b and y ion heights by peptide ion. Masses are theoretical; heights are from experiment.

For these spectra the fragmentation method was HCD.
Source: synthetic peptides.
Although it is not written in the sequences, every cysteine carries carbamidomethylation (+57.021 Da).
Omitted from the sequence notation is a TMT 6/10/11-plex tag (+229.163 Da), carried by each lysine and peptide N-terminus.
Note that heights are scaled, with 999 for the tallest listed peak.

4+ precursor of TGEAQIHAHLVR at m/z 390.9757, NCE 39
175.1190 456 y1
244.8136 37 y6 3+
262.6688 111 y4 2+
274.1874 222 y2
298.1874 62 y5 2+
331.2179 382 b1
366.7168 555 y6 2+
387.2714 296 y3
388.2393 999 b2
423.2589 49 y7 2+
462.9279 25 b11 3+
517.2819 641 b3
519.2825 25 b8 2+
524.3303 419 y4
587.3280 37 y10 2+
588.3190 99 b4
595.3674 530 y5
716.3776 49 b5
732.4264 148 y6
845.5104 25 y7

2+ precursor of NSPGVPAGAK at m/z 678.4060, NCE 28
336.7157 20 y5 2+
344.2131 250 b1
376.2757 130 y1
431.2452 579 b2
447.3128 30 y2
463.2870 20 y8 2+
504.3343 90 y3
506.8031 30 y9 2+
575.3714 30 y4
585.3194 80 b4
672.4242 999 y5
684.3878 699 b5
771.4926 20 y6
828.5141 40 y7
852.4777 30 b7
909.4991 10 b8
925.5668 320 y8
980.5363 40 b9
1012.5989 100 y9

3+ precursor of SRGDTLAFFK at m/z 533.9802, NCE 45
237.1553 80 b2 2+
265.6660 40 b3 2+
317.2022 60 b1
323.1795 999 b4 2+
373.7034 220 b5 2+
376.2757 559 y1
430.2454 170 b6 2+
465.7639 160 b7 2+
473.3033 40 b2
523.3442 529 y2
530.3248 30 b3
539.2982 40 b8 2+
645.3517 180 b4
670.4125 230 y3
741.4497 160 y4
746.3994 80 b5
854.5338 30 y5
859.4835 110 b6
930.5206 120 b7
955.5814 20 y6
1077.5890 30 b8

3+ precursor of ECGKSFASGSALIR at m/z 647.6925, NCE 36
175.1190 647 y1
288.2030 45 y2
359.2128 182 b1
401.2871 23 y3
467.2650 114 b4 2+
472.3242 23 y4
510.7811 125 b5 2+
519.2435 57 b2
559.3562 34 y5
576.2649 34 b3
584.3152 216 b6 2+
616.3777 68 y6
619.8338 227 b7 2+
663.3499 114 b8 2+
691.8606 148 b9 2+
703.4097 159 y7
711.9169 125 y12 2+
735.3766 534 b10 2+
770.8951 999 b11 2+
774.4468 159 y8
791.9323 363 y13 2+
827.4372 624 b12 2+
883.9792 295 b13 2+
921.5153 114 y9
1008.5472 159 y10

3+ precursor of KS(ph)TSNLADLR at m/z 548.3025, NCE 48
175.1190 420 y1
288.2030 999 y2
294.2177 50 b1 2+
403.2299 10 y3
474.2671 10 y4
528.7782 10 b5 2+
587.4281 10 b1
788.4261 10 y7

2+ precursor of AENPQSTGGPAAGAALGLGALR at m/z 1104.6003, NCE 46
175.1190 619 y1
288.2030 60 y2
301.2073 929 b1
359.2401 50 y3
416.2616 90 y4
430.2499 999 b2
529.3456 60 y5
544.2928 699 b3
569.3406 60 y13 2+
586.3671 130 y6
641.3456 110 b4
699.4512 40 y7
769.4042 160 b5
770.4883 40 y8
841.5254 30 y9
856.4362 40 b6
898.5469 70 y10
957.4839 20 b7
969.5840 50 y11
1014.5054 30 b8
1040.6211 20 y12
1071.5269 90 b9
1137.6738 60 y13
1194.6953 30 y14
1251.7168 70 y15
1352.7645 30 y16
1439.7965 30 y17
1664.9078 20 y19

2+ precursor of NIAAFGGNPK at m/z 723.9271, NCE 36
344.2131 599 b1
376.2757 90 y1
457.2972 480 b2
473.3285 999 y2
528.3343 490 b3
587.3714 90 y3
599.3714 480 b4
644.3929 120 y4
701.4144 410 y5
746.4398 230 b5
803.4613 100 b6
848.4828 330 y6
860.4828 120 b7
919.5199 300 y7
974.5257 380 b8
990.5570 360 y8
1103.6411 110 y9

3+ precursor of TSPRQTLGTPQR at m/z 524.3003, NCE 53
175.1190 999 y1
200.6188 30 y3 2+
303.1775 70 y2
331.2179 450 b1
336.2055 240 b4 2+
400.2303 490 y3
418.2499 949 b2
450.7587 120 b6 2+
501.2780 50 y4
507.3007 50 b7 2+
535.8114 140 b8 2+
558.2994 260 y5
577.3254 60 y10 2+
586.3353 20 b9 2+
671.4038 160 b4
772.4312 90 y7
900.4897 50 y8
1070.6156 10 b8

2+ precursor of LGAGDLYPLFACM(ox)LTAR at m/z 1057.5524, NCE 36
175.1190 150 y1
246.1561 50 y2
343.2543 320 b1
347.2037 20 y3
400.2757 180 b2
460.2878 50 y4
471.3128 170 b3
528.3343 70 b4
643.3613 999 b5
756.4453 410 b6
919.5087 649 b7
1016.5614 170 b8
1129.6455 170 b9
1195.5962 90 y10
1276.7139 70 b10
1347.7510 80 b11
1358.6595 20 y11
1471.7437 50 y12
1507.7816 40 b12

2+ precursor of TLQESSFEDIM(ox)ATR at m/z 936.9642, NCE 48
175.1190 899 y1
276.1666 200 y2
331.2179 999 b1
347.2037 250 y3
444.3019 490 b2
572.3605 450 b3
701.4031 260 b4
788.4351 150 b5
875.4672 110 b6
1022.5356 20 b7
1151.5781 20 b8
1266.6051 60 b9

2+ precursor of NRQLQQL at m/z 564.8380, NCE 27
260.1605 180 y2
344.2131 50 b1
371.2321 90 b4 2+
435.2614 400 b5 2+
499.2906 999 b6 2+
628.3728 50 b3
741.4569 70 b4
785.4628 50 y6
869.5154 200 b5

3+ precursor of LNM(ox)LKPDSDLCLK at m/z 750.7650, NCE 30
343.2543 250 b1
376.2757 125 y1
537.8409 375 b5 2+
643.8808 999 b7 2+
649.3904 125 y3
744.9103 500 b9 2+
762.4745 500 y4
954.5204 125 y12 2+
964.5335 749 y6
1176.6132 375 y8

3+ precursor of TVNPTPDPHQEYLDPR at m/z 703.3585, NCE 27
175.1190 20 y1
272.1717 999 y2
430.2863 20 b2
544.3292 60 b3
577.7831 120 y9 2+
594.8141 20 b9 2+
658.8434 30 b10 2+
723.3647 30 b11 2+
742.4297 40 b5
804.8964 20 b12 2+
918.9519 210 b14 2+
920.4472 20 y7
954.5094 220 b7

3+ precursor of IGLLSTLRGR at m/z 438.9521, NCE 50
175.1190 260 y1
232.1404 220 y2
251.1664 20 y4 2+
343.2543 350 b1
400.2757 999 b2
401.7483 10 y7 2+
513.3598 260 b3
602.3733 10 y5
626.4438 30 b4
689.4053 20 y6
713.4759 20 b5